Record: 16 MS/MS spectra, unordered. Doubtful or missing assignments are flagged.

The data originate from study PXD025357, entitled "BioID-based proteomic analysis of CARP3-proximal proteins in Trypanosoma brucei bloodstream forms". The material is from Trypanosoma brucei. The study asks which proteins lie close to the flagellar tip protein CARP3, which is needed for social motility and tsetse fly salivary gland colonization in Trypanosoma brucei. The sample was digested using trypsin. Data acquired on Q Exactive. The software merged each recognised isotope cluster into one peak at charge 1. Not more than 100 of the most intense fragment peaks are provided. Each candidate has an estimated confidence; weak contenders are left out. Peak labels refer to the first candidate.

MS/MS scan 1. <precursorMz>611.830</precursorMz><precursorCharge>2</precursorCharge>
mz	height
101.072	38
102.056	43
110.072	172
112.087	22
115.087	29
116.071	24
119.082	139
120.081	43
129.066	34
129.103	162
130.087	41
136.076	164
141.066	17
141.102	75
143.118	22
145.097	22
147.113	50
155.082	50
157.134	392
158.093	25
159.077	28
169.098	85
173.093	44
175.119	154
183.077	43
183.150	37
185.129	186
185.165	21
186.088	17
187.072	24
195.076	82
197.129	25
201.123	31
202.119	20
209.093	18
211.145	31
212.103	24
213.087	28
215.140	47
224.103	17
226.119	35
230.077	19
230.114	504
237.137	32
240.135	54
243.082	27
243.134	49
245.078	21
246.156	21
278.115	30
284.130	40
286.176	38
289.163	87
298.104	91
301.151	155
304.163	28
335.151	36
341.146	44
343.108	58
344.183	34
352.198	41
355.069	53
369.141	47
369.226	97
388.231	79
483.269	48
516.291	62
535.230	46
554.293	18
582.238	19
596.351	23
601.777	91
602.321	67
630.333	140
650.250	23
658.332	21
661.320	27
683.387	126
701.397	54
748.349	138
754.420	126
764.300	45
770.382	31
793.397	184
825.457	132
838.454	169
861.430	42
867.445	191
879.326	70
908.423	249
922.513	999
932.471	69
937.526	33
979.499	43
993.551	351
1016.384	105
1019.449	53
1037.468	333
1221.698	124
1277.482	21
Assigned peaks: immonium Q at 101.07; immonium R-17 at 112.09; y1-17 at 158.09; y1 at 175.12; a2 at 202.12; b2-18 at 212.10; b2-17 at 213.09; b2 at 230.11; APA internal at 240.14; b3 at 301.15; y3-17 at 352.20; y3 at 369.23; y4 at 483.27; PAASIN internal at 554.29; y5 at 596.35; y6 at 683.39; y7 at 754.42; y8 at 825.46; y9 at 922.51; y10 at 993.55
Call: TQAPAASINPPR, probability 0.99
Chemical formula: C52H87N17O17 | Intensity explained: 35% | Source protein: C3H1-type domain-containing protein (Tb11.46.0009, Q386W1)

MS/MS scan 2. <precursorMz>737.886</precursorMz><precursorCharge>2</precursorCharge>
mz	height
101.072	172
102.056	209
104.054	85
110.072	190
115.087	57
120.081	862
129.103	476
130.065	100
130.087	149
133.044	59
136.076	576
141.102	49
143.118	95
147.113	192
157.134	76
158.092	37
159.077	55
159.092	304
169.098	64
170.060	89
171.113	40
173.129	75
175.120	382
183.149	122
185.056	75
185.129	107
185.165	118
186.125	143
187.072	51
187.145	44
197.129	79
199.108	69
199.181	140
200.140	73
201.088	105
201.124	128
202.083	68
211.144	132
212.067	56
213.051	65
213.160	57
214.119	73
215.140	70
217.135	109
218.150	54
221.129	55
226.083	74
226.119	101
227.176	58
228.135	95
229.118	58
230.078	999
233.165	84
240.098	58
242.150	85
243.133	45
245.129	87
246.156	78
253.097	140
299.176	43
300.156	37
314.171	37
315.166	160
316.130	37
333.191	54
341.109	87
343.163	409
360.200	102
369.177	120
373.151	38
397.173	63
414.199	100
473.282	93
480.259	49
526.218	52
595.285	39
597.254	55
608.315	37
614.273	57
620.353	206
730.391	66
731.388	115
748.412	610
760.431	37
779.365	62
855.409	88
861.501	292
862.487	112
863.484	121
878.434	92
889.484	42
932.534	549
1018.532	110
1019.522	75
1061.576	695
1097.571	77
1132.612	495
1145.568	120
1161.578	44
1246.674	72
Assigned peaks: immonium Q at 101.07; immonium E at 102.06; immonium F at 120.08; LA-28 internal at 157.13; y1-17 at 158.09; y1 at 175.12; LA internal at 185.13; NL-28 internal at 200.14; AE internal at 201.09; a2 at 202.08; b2-18 at 212.07; b2-17 at 213.05; NL internal at 228.14; b2 at 230.08; IQ internal at 242.15; y2 at 246.16; LAE internal at 314.17; a3 at 315.17; b3 at 343.16; y3 at 360.20; b4-17 at 397.17; b4 at 414.20; y4 at 473.28; b5-17 at 526.22; b6-17 at 597.25; b6 at 614.27; y5 at 620.35; y6-17 at 731.39; y6 at 748.41; y7 at 861.50; y8 at 932.53; y9 at 1061.58; b10-18 at 1097.57; y10 at 1132.61
Call: DNLAEAIQFLNAR, probability 0.99
Chemical formula: C64H103N19O21 | Intensity explained: 54% | Source protein: Uncharacterized protein (TB927.1.670, Q4GZG0)

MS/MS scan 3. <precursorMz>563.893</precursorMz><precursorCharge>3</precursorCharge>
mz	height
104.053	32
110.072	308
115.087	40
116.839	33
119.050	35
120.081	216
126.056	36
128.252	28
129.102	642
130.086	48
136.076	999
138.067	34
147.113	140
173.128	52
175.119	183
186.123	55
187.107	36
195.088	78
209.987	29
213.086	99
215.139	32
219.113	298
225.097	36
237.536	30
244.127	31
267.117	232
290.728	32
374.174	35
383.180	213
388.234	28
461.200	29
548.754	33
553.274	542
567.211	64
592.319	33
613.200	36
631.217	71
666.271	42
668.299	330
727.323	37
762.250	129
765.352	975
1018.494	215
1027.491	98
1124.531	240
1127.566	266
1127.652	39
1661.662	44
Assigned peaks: immonium M at 104.05; immonium H at 110.07; immonium Y at 136.08; y1 at 175.12; GH internal at 195.09; DP internal at 213.09; HS internal at 225.10; a2 at 267.12; y6-18(2+) at 374.17; y6(2+) at 383.18; y4 at 553.27; y5 at 668.30; y6 at 765.35
Call: YMGHSM[Oxidation]SDPDSQYR, probability 0.65 / YM[Oxidation]GHSMSDPDSQYR, probability 0.25
The doubt is over which residue is modified.
Source protein: pyruvate dehydrogenase (acetyl-transferring) (Tb10.389.0890, Q388X3)

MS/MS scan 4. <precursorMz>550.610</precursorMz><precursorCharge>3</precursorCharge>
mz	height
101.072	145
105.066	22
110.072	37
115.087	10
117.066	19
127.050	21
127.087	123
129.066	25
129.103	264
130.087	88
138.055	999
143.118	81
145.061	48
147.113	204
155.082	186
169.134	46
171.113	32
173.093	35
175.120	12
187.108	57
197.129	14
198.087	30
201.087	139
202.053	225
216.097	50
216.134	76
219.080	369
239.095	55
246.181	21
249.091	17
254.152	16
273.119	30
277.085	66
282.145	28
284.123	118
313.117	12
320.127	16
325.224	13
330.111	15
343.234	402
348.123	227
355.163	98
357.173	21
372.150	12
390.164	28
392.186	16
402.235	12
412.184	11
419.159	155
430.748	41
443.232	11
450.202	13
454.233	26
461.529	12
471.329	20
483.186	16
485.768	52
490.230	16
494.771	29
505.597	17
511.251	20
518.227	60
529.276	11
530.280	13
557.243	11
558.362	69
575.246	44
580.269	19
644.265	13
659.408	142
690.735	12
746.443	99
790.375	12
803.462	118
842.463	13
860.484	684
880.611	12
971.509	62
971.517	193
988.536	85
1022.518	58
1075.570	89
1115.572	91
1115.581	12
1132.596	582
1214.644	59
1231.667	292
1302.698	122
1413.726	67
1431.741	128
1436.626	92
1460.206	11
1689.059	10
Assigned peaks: immonium Q at 101.07; GS-28 internal at 117.07; GS-18 internal at 127.05; y1-18 at 129.10; y1-17 at 130.09; AV-28 internal at 143.12; GS internal at 145.06; y1 at 147.11; b2-64 at 155.08; PV-28 internal at 169.13; AV internal at 171.11; EA-28 internal at 173.09; PV internal at 197.13; SQ-18 internal at 198.09; EA internal at 201.09; SQ internal at 216.10; SK internal at 216.13; b2 at 219.08; y2 at 246.18; M[Oxidation]E-28 internal at 249.09; GSQ internal at 273.12; M[Oxidation]E internal at 277.09; b3-64 at 284.12; a3 at 320.13; y3-18 at 325.22; b3-18 at 330.11; y3 at 343.23; b3 at 348.12; b4-64 at 355.16; y8(2+) at 402.24; b4 at 419.16; y9(2+) at 430.75; b5-64 at 454.23; y4 at 471.33; y10-18(2+) at 485.77; a5 at 490.23; y10(2+) at 494.77; b6-64 at 511.25; b5 at 518.23; precursor-64(3+) at 529.28; b6-18 at 557.24; y5 at 558.36; b6 at 575.25; b7-18 at 644.27; y6 at 659.41; y7 at 746.44; y8 at 803.46; y9-18 at 842.46; y9 at 860.48; y10-17 at 971.52; y10 at 988.54; y11 at 1075.57; y12-17 at 1115.57; y12 at 1132.60; y13-17 at 1214.64; y13 at 1231.67; y14 at 1302.70; y15-18 at 1413.73; y15 at 1431.74
Call: AM[Oxidation]EAVGSQGGSTSKPVK, probability 0.99
Chemical formula: C67H116N20O26S | Intensity explained: 75% | Source protein: Peptidyl-prolyl cis-trans isomerase (Tb11.03.0250, Q387G2)

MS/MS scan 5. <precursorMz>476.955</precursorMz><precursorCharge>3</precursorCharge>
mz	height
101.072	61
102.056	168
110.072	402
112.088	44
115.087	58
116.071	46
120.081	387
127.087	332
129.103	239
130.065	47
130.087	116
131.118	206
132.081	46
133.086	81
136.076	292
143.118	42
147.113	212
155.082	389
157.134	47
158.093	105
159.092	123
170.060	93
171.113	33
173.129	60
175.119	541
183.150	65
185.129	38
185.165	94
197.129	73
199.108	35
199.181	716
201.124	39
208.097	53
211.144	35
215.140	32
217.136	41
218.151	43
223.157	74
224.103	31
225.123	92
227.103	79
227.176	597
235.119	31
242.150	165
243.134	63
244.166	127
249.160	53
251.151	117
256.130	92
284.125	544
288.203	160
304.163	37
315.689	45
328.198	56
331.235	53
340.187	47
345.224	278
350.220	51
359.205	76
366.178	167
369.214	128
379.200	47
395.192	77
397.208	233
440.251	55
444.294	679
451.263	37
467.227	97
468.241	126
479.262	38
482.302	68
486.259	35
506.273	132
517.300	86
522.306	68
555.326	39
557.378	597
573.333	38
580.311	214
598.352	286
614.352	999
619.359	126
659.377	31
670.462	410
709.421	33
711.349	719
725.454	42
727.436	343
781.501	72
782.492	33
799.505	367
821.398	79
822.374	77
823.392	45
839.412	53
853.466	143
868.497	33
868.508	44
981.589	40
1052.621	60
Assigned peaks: immonium H at 110.07; immonium R-17 at 112.09; immonium F at 120.08; y1-17 at 158.09; y1 at 175.12; a2 at 185.17; b3 at 350.22; y3 at 359.21; y4 at 506.27; y5 at 619.36; y7 at 853.47
Call: VLHIIPHLFPSR, probability 0.90
Chemical formula: C69H109N19O14 | Intensity explained: 14% | Source protein: Chaperone protein DNAJ, putative (Tb09.211.0140, Q38EE7)

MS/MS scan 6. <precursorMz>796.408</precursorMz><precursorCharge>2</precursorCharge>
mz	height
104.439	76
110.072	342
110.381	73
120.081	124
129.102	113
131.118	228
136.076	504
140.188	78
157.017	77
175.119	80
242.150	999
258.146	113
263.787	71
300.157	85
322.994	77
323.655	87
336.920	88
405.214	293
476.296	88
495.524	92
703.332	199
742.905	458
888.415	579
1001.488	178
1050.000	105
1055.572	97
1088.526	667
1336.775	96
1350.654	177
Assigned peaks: y1-18 at 129.10; immonium Y at 136.08; b2 at 242.15; b3 at 405.21; y7 at 703.33; y9 at 888.42; y10 at 1001.49; y11 at 1088.53; y13 at 1350.65
Call: LQYVSLGQGQGENAK, probability 0.90
Chemical formula: C68H110N20O24 | Intensity explained: 59% | Source protein: Dynein heavy chain, putative (Tb11.01.3010, Q383F6)

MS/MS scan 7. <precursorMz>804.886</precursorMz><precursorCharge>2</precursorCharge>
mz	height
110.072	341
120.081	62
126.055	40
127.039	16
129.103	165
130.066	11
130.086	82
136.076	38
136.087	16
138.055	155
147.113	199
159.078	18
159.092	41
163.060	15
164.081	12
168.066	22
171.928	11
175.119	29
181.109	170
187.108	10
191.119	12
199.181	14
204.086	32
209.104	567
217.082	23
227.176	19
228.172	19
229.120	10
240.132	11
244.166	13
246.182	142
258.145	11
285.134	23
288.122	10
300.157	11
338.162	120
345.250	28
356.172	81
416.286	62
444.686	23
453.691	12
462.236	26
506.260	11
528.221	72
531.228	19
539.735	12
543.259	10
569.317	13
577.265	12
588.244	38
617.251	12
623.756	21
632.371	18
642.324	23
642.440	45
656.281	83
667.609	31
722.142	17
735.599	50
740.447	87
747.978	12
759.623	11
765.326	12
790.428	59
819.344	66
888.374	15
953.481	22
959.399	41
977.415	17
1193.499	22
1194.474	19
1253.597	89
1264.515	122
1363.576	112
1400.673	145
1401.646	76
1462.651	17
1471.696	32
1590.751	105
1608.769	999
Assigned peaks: immonium H at 110.07; immonium F at 120.08; y1-18 at 129.10; y1-17 at 130.09; immonium Y at 136.08; y1 at 147.11; SA internal at 159.08; a2 at 181.11; b2 at 209.10; TD internal at 217.08; y2-18 at 228.17; y2 at 246.18; ATD internal at 288.12; b3-18 at 338.16; y3 at 345.25; b3 at 356.17; y4 at 416.29; b8-18(2+) at 444.69; b8(2+) at 453.69; b5 at 528.22; b10-17(2+) at 531.23; b10(2+) at 539.74; b11-18(2+) at 588.24; b12-18(2+) at 623.76; y6 at 632.37; b6 at 656.28; y8 at 790.43; b7 at 819.34; b8-18 at 888.37; y9 at 953.48; b9-18 at 959.40; b9 at 977.42; b11 at 1193.50; y12 at 1253.60; b12 at 1264.52; b13 at 1363.58; y13 at 1400.67; b14 at 1462.65; y14 at 1471.70; precursor at 1608.77
Call: HAFGDQYSATDAVVK, probability 0.99
Chemical formula: C71H105N19O24 | Intensity explained: 79% | Source protein: Isocitrate dehydrogenase [NADP] (Tb11.03.0230, Q387G0)

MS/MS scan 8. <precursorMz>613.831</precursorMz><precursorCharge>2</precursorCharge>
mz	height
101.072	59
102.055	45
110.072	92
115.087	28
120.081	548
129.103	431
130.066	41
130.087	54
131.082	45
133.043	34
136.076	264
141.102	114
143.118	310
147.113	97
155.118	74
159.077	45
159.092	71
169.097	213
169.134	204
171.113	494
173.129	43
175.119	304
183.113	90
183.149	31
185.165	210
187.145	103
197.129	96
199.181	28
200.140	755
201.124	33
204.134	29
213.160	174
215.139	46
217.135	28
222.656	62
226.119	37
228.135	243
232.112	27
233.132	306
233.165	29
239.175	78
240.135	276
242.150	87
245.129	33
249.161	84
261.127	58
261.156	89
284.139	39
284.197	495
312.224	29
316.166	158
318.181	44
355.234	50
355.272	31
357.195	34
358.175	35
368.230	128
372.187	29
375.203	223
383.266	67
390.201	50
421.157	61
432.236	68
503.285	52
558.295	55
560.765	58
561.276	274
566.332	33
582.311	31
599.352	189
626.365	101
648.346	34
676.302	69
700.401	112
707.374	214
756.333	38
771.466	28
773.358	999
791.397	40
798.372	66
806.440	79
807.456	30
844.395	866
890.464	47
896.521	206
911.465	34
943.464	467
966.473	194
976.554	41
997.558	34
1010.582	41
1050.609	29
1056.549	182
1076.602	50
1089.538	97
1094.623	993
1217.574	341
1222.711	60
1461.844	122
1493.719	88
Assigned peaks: immonium E at 102.06; a2 at 143.12; immonium W at 159.09; b2 at 171.11; y1 at 175.12; b3 at 284.20; a4 at 355.27; b4 at 383.27; y3 at 432.24; y4 at 561.28; y5 at 676.30; y6-17 at 756.33; y6 at 773.36; y7 at 844.40; y8 at 943.46; y9 at 1056.55
Call: AVLVAPDEWAR, probability 0.99
Chemical formula: C56H87N15O16 | Intensity explained: 33% | Source protein: histidine--tRNA ligase (Tb06.4M18.280, Q584V0)

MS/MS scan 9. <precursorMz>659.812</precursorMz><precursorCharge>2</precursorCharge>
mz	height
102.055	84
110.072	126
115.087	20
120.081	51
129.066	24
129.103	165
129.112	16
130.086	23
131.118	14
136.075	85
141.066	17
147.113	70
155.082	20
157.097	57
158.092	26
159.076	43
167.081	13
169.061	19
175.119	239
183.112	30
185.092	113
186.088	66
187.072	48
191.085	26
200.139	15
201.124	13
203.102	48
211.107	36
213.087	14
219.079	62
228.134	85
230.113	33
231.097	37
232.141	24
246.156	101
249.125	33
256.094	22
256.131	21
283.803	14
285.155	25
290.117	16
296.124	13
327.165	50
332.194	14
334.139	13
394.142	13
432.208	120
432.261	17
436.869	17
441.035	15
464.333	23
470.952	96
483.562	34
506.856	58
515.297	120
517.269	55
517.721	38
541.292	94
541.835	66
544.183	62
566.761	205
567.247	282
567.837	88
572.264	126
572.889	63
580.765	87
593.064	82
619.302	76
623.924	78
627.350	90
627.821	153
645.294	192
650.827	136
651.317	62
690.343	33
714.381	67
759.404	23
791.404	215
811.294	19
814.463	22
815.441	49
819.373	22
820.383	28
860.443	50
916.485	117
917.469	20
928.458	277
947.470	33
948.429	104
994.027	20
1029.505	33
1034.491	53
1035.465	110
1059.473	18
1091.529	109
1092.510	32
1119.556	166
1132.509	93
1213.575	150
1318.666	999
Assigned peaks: immonium E at 102.06; immonium H at 110.07; immonium F at 120.08; immonium R at 129.11; b2-64 at 155.08; y1-17 at 158.09; y1 at 175.12; a2 at 191.09; b2 at 219.08; y2 at 246.16; b3 at 290.12; b4-64 at 327.17; y5 at 515.30; y7 at 791.40; y8 at 928.46; y9 at 1029.51
Call: M[Oxidation]AATHFEPTAAR, probability 0.98
Chemical formula: C56H87N17O18S | Intensity explained: 20% | Source protein: Aminopeptidase (Tb03.48K5.390, Q582Q6)

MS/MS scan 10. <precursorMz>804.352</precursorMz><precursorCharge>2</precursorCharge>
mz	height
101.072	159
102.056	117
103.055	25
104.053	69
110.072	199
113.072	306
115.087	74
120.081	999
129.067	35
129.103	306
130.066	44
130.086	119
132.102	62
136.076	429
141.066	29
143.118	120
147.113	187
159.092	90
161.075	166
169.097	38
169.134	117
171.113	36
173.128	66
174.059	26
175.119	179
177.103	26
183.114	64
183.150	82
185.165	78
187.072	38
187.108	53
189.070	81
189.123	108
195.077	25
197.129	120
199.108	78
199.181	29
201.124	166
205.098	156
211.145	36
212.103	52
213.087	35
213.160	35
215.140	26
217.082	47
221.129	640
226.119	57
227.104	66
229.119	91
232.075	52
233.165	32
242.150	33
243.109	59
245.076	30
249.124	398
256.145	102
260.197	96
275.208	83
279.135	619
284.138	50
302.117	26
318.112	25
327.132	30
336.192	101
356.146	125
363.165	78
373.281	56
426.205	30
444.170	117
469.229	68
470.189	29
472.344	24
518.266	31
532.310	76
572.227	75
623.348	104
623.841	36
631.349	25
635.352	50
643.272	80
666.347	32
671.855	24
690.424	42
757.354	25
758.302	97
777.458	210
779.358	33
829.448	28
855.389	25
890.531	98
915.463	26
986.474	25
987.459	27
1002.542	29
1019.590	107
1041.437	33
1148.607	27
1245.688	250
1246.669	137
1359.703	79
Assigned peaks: immonium F at 120.08; y1 at 132.10; immonium W at 159.09; y2-18 at 171.11; y2 at 189.12; b2 at 232.08; y3 at 336.19; y5 at 532.31; y10-18 at 915.46
Call: AC[Carbamidomethyl]PWC[Carbamidomethyl]GAADSPVFGI, probability 0.90
Chemical formula: C71H102N18O21S2 | Intensity explained: 15%

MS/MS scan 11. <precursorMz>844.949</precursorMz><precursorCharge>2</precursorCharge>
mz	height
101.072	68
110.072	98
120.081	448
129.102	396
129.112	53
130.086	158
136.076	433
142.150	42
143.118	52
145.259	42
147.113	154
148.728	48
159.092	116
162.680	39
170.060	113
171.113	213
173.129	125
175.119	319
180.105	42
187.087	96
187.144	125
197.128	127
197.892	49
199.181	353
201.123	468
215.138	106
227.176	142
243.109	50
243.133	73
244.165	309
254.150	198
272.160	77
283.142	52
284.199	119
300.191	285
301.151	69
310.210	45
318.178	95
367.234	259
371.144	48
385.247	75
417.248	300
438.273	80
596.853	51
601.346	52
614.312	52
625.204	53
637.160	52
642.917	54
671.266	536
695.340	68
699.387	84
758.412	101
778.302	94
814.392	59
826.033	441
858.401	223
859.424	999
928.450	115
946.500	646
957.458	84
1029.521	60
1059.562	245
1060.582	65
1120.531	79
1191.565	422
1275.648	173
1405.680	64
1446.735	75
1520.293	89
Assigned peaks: y1-18 at 129.10; y1-17 at 130.09; immonium Y at 136.08; a2 at 143.12; y1 at 147.11; b2 at 171.11; GIT-18 internal at 254.15; GIT internal at 272.16; b3 at 284.20; y3-17 at 301.15; y3 at 318.18; b4-18 at 367.23; b4 at 385.25; y4 at 417.25; y6 at 695.34; y7 at 858.40; y8 at 957.46; y9 at 1120.53; y10 at 1191.57; y12 at 1405.68
Call: IGITIAYVYYDVGNK, probability 0.99
Chemical formula: C80H121N17O23 | Intensity explained: 31% | Source protein: Adenylosuccinate synthetase (Tb11.02.1120, Q386E7)

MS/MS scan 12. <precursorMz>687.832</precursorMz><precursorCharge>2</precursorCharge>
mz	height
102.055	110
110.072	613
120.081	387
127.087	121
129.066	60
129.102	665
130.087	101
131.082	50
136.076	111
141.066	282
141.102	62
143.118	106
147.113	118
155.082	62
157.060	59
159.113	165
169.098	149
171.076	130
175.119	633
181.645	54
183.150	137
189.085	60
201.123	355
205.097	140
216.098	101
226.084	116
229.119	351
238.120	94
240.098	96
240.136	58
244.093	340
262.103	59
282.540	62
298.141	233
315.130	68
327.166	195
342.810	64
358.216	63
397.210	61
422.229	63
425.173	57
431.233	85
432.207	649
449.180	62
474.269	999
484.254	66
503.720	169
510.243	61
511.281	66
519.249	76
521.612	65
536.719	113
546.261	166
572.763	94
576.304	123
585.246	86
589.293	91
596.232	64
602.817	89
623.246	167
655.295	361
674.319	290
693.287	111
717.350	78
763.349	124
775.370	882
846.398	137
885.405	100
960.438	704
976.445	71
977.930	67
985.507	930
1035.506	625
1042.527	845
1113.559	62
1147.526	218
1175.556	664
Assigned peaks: b2-18 at 157.06; y1 at 175.12; SAG internal at 216.10; b3-18 at 244.09; b3 at 262.10; b4-18 at 315.13; y3 at 431.23; y8-18(2+) at 484.25; y4 at 546.26; y5 at 674.32; y6 at 775.37; y8 at 985.51; y9 at 1042.53; y10 at 1113.56
Call: SSSAGPLTQDQQR, probability 0.99
Chemical formula: C54H91N19O23 | Intensity explained: 28% | Source protein: Uncharacterized protein (Tb08.26A17.710, Q57XC3)

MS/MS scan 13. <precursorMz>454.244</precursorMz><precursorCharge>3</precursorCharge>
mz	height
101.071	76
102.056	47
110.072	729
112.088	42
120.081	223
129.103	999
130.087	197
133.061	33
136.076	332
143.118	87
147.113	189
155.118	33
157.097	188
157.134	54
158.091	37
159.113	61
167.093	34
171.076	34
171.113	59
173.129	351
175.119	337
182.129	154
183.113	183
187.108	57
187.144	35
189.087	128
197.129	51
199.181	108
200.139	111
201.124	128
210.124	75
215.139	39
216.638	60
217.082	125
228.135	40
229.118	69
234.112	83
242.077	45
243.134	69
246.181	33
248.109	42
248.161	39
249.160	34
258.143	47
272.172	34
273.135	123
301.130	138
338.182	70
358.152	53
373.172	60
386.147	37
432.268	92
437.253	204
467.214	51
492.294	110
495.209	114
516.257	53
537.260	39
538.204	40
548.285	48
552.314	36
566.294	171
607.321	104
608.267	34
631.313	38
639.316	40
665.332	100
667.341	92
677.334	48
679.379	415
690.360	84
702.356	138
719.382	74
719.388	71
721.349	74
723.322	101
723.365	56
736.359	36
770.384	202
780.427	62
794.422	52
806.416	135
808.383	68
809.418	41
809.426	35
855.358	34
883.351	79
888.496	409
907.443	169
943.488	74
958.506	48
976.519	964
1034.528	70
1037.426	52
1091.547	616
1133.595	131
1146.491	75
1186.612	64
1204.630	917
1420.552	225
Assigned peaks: immonium R-17 at 112.09; a2 at 129.10; b2 at 157.10; y1-17 at 158.09; y1 at 175.12; y3(2+) at 216.64; SGI internal at 258.14; LDSG internal at 373.17; y3 at 432.27; y5-17 at 631.31; y6-17 at 702.36; y6 at 719.38; y9-18 at 958.51; y9 at 976.52; y10 at 1091.55; b12 at 1186.61; y11 at 1204.63
Call: GVLDSGIATDTRR, probability 0.99
Chemical formula: C55H97N19O21 | Intensity explained: 35% | Source protein: Ubiquitin carboxyl-terminal hydrolase, putative (Tb06.5F5.130, Q583R5)

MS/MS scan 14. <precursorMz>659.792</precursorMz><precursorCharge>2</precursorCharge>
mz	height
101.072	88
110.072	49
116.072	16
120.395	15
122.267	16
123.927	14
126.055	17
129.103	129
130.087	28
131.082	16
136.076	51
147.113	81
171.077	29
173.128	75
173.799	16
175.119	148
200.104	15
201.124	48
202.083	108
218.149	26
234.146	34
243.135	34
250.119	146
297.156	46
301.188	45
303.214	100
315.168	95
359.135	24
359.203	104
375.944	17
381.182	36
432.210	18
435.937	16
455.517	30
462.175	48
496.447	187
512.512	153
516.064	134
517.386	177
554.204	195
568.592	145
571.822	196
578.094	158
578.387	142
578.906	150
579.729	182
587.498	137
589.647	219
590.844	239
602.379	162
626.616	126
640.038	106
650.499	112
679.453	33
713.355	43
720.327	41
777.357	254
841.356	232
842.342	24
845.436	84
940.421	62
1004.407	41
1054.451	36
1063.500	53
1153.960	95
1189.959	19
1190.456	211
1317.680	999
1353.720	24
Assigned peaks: immonium Q at 101.07; y1-18 at 129.10; y1-17 at 130.09; immonium Y at 136.08; y1 at 147.11; a2 at 173.13; b2 at 201.12; y2 at 234.15; b3-18 at 297.16; b3 at 315.17; y3 at 381.18; y7-64 at 777.36; y7 at 841.36; y8-64 at 940.42; y8 at 1004.41
Call: ISNYGM[Oxidation]QQM[Oxidation]SK, probability 0.90
Chemical formula: C53H87N15O20S2 | Intensity explained: 19% | Source protein: Paraflagellar rod component (Tb10.6k15.0810, Q38A18)

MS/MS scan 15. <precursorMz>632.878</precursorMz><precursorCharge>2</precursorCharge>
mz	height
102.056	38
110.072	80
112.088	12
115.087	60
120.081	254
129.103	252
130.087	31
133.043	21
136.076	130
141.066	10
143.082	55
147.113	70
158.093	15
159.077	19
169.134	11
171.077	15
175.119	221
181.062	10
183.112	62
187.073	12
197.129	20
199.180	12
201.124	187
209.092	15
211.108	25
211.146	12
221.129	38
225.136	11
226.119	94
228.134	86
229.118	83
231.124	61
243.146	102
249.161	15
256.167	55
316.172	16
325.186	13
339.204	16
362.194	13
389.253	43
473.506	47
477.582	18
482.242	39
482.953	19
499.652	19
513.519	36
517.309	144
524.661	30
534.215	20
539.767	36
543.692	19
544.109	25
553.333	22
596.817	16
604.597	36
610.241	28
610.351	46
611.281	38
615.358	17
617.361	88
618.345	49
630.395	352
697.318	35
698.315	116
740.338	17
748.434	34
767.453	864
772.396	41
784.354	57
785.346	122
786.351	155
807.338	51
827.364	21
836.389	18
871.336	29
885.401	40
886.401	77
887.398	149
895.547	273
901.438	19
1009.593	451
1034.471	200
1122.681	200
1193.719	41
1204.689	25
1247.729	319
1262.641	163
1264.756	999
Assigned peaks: immonium H at 110.07; immonium R-17 at 112.09; a2 at 115.09; b2 at 143.08; y1-17 at 158.09; y1 at 175.12; b3 at 256.17; y3 at 389.25; y4 at 517.31; y9-17(2+) at 553.33; b6-18 at 617.36; b6-17 at 618.35; y5 at 630.40; y6 at 767.45; y7 at 895.55; y8 at 1009.59; y9 at 1122.68; y10 at 1193.72; precursor at 1264.76
Call: AAINKHIQTLR, probability 0.99
Chemical formula: C55H97N19O15 | Intensity explained: 51% | Source protein: Bifunctional ligase/repressor BirA (birA, P06709)

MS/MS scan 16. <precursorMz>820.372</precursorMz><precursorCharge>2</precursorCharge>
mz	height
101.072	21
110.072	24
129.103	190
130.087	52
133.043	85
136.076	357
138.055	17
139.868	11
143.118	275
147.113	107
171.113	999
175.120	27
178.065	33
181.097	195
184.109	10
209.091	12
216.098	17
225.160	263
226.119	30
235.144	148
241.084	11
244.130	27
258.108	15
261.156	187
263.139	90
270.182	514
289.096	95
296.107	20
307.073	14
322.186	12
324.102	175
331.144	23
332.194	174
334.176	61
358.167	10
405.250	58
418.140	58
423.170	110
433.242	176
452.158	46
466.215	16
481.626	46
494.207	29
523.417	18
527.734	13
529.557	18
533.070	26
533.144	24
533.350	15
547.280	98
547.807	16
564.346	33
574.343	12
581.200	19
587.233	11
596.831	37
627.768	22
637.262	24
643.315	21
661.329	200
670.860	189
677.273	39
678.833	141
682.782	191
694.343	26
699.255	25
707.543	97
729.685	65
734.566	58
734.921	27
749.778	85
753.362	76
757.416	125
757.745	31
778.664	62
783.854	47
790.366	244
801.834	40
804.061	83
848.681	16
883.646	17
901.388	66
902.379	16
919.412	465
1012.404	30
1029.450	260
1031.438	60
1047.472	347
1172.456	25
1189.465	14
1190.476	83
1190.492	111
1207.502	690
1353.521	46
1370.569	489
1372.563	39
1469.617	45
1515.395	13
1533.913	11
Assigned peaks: immonium Q at 101.07; y1-18 at 129.10; y1-17 at 130.09; immonium C(cam) at 133.04; immonium Y at 136.08; a2 at 143.12; y1 at 147.11; b2 at 171.11; NT internal at 216.10; VY-28 internal at 235.14; y2-17 at 244.13; QE internal at 258.11; y2 at 261.16; VY internal at 263.14; b3 at 270.18; C[Carbamidomethyl]Q internal at 289.10; YC[Carbamidomethyl]-28 internal at 296.11; YC[Carbamidomethyl] internal at 324.10; y3 at 332.19; AVY internal at 334.18; a4 at 405.25; C[Carbamidomethyl]QE internal at 418.14; VYC[Carbamidomethyl] internal at 423.17; b4 at 433.24; YC[Carbamidomethyl]Q internal at 452.16; AVYC[Carbamidomethyl] internal at 494.21; y5 at 547.28; YC[Carbamidomethyl]QE internal at 581.20; y6-18 at 643.32; y6 at 661.33; y11-17(2+) at 677.27; y7 at 790.37; y8-18 at 901.39; y8-17 at 902.38; y8 at 919.41; y9-18 at 1029.45; y9 at 1047.47; b10-17 at 1190.48; b10 at 1207.50; y11-17 at 1353.52; y11 at 1370.57; y12 at 1469.62
Call: VAVYC[Carbamidomethyl]QEENNTANK, probability 0.99
Chemical formula: C67H106N20O26S | Intensity explained: 73% | Source protein: Uncharacterized protein (Tb07.26A24.470, Q57X86)